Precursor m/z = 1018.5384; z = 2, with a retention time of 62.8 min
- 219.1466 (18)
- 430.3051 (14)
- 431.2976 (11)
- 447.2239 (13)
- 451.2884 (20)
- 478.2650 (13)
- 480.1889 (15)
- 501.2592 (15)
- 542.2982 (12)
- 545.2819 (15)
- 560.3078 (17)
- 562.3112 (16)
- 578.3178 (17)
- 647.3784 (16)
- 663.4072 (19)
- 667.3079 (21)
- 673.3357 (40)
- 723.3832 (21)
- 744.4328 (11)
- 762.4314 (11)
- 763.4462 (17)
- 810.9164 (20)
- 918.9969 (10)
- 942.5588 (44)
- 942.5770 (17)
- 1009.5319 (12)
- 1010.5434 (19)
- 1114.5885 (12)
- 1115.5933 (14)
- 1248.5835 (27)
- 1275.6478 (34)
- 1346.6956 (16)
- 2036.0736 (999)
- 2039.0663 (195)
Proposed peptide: LSYLTIAC[+57.0215]GDPEKASIVAK (confidence 90%)
PTMs: carbamidomethylation on C8
Monoisotopic mass: 2035.0660 Da
Precursor error: -1.8 ppm
Backbone bonds with an ion: 6 of 18
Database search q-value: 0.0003
Precursor neutral mass: 2035.062 Da
Marked peaks: y9 942.5588, y13^2 673.3357, b5 578.3178, b5-18 560.3078, y4 430.3051, y11 M+1 1115.5933, p-18^2 1009.5319, y11 1114.5885, b7-18 744.4328, b7 762.4314

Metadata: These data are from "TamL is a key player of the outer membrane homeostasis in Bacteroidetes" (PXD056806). Species sampled: Flavobacterium johnsoniae. Sample details: medium: CYE medium. Protein cleavage by trypsin. Instrument of acquisition: timsTOF Pro.